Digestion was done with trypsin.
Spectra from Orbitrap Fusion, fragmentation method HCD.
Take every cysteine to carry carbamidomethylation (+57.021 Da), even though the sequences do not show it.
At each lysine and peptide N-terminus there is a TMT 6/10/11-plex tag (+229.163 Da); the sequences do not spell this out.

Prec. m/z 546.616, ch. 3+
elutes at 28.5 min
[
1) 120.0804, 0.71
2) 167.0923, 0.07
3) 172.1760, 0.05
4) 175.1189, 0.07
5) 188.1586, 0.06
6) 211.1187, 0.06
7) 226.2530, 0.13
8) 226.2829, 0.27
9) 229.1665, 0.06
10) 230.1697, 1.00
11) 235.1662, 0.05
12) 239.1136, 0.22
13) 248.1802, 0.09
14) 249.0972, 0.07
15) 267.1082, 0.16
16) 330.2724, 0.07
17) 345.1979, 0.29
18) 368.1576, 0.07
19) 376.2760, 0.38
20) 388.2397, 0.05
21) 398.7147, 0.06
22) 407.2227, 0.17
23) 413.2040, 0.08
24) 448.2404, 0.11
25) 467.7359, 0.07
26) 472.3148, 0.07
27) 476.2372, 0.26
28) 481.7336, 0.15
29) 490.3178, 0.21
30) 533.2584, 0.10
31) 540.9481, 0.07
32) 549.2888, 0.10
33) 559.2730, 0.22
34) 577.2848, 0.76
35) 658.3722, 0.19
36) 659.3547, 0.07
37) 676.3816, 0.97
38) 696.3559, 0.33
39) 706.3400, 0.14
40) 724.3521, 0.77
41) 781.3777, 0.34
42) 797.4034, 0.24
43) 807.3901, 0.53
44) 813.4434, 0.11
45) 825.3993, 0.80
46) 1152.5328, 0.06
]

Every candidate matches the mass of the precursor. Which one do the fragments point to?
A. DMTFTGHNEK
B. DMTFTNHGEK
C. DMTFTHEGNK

Answer: C
Looking at matched b and y ions, we get 8 for A, 8 for B and 11 for C.

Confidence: 0.99
Identified fragments:
imm F: 120.0804
TH-CO internal: 211.1187
whole tag: 230.1697
TH internal: 239.1136
HE-H2O internal: 249.0972
HE internal: 267.1082
b1: 345.1979
THE internal: 368.1576
y1: 376.2760
y5-NH3^2: 398.7147
y5^2: 407.2227
a2: 448.2404
b2: 476.2372
b6^2: 481.7336
y2: 490.3178
a3: 549.2888
b3-H2O: 559.2730
b3: 577.2848
y4-H2O: 658.3722
y4-NH3: 659.3547
y4: 676.3816
a4: 696.3559
b4-H2O: 706.3400
b4: 724.3521
a5: 797.4034
b5-H2O: 807.3901
y5: 813.4434
b5: 825.3993